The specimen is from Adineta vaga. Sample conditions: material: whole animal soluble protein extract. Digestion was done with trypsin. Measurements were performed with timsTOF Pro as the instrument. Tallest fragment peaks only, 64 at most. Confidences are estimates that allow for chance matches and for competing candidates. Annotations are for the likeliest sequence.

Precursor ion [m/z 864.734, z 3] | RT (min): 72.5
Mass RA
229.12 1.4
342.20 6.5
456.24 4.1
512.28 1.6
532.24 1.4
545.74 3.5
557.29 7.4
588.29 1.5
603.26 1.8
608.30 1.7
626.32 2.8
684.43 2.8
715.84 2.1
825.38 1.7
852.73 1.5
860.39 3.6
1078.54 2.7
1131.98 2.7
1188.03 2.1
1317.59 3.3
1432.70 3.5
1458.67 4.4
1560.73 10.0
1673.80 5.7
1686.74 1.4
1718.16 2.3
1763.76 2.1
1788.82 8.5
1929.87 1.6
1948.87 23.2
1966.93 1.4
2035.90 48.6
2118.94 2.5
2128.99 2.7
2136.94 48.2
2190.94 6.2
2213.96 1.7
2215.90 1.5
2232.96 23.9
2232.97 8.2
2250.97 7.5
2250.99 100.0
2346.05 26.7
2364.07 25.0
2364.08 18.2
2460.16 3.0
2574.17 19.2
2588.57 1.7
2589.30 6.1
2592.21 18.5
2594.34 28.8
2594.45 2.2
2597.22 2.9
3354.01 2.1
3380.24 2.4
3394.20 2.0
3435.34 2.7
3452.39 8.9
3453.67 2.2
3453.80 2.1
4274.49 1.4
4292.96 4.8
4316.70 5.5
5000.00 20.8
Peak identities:
588.29: y4
603.26: y9++
1560.73: y12 +ELL
1673.80: y13 +L
1788.82: y14 +D
1948.87: y15 +C[+57.0215]
2035.90: y16 +S
2136.94: y17 +T
2250.99: y18 +N
2364.08: y19 +I
229.12: b2 +DL
342.20: b3 +I
456.24: b4 +N
557.29: b5 +T
2118.94: y17-H2O
2232.97: y18-H2O
2346.05: y19-H2O
2460.16: y20-NH3
626.32: b6-H2O
Suggested sequence: DLINTSC[+57.0215]DLELLEAC[+57.0215]KEEFHR
Assignment confidence: 0.90
Lower-ranked matches: nothing close
Chemical formula: C109H174N30O39S2 | Share of listed intensity explained: 57% | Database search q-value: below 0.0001 | Neutral mass: 2591.180 Da | Order not fixed by the main ion series: D1-L2, E10-L12, E13-E17, E18-R21